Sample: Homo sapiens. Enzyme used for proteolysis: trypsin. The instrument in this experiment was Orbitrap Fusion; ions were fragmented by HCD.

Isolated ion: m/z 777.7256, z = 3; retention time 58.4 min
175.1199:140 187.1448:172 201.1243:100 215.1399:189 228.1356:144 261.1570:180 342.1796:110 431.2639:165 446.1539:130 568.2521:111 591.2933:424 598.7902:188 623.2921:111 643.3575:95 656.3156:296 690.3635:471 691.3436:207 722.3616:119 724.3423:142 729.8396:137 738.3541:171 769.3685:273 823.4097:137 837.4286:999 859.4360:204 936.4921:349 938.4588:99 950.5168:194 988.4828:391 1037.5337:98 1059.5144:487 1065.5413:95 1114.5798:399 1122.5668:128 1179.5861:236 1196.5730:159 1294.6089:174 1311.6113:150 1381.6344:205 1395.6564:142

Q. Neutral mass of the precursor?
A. Taking the proton mass 1.00728 off the m/z and then multiplying by 3 gives 2330.155 Da.

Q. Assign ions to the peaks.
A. [(261.1570, "y2"), (431.2639, "y4"), (591.2933, "y5"), (690.3635, "y6"), (950.5168, "y8"), (1065.5413, "y9"), (1122.5668, "y10"), (1179.5861, "y11"), (1294.6089, "y12"), (1395.6564, "y13"), (215.1399, "b2"), (738.3541, "b9"), (837.4286, "b10"), (936.4921, "b11"), (1037.5337, "b12"), (1381.6344, "b16"), (187.1448, "a2"), (201.1243, "int(VT)"), (228.1356, "int(LN)")]

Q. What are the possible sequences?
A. ITGGGGHSAVVTDGGDLFVC[+57.0215]GLNK
How sure: 99%
Lower-ranked matches: none found

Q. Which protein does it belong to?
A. Secretion-regulating guanine nucleotide exchange factor (SERGEF, Q9UGK8), residues 54 to 77.

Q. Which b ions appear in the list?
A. b2, b9, b10, b11, b12 and b16.

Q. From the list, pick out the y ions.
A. y2, y4, y5, y6, y8, y9, y10, y11, y12 and y13.

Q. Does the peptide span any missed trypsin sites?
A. No.